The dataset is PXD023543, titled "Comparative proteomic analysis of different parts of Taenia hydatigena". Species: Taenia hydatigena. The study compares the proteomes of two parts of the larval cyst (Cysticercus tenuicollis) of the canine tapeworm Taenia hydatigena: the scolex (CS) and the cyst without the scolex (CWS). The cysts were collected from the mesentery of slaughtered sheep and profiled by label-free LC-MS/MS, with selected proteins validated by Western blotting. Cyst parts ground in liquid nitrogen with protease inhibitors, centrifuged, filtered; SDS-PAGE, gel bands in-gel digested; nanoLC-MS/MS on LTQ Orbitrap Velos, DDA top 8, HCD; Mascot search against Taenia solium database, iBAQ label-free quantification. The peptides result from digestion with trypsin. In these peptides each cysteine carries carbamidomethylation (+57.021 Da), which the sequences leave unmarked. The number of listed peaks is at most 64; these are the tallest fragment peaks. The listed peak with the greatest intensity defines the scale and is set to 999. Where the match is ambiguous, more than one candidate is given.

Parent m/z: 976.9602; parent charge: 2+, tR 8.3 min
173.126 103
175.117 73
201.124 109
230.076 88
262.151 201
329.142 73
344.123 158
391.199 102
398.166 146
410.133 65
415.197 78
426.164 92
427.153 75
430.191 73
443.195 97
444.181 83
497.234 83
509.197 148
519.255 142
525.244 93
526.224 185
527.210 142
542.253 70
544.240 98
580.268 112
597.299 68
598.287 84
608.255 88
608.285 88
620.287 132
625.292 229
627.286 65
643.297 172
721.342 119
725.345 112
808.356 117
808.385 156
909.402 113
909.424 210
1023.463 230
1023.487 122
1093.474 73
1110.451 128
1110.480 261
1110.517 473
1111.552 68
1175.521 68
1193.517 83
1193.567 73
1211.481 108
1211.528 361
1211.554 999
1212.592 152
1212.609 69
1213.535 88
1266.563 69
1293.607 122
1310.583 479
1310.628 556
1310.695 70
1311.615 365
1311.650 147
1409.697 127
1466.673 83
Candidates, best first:
1. TVNDGGVVTSNTSTTQESR (0.99)
Error: -1.3 ppm; Explained intensity: 52%; Bonds covered: 14 of 18; Measured neutral mass: 1951.906 Da; Order not fixed by the main ion series: T1-V2, N3-D4
Peak identities: a2 (173.126), y1 (175.117), b2 (201.124), int. ND (230.076), y2 (262.151), int. NDGG (344.123), y3 (391.199), b4 (430.191), y4 (519.255), b6-H2O (526.224), b6-NH3 (527.210), b6 (544.240), b7-H2O (625.292), b7 (643.297), y6 (721.342), b8-NH3 (725.345), y7 (808.385), y8 (909.424), y9 (1023.463), y10-NH3 (1093.474), y10 (1110.517), y11-H2O (1193.517), y11 (1211.554), y12-NH3 (1293.607), y12 (1310.628), y13 (1409.697)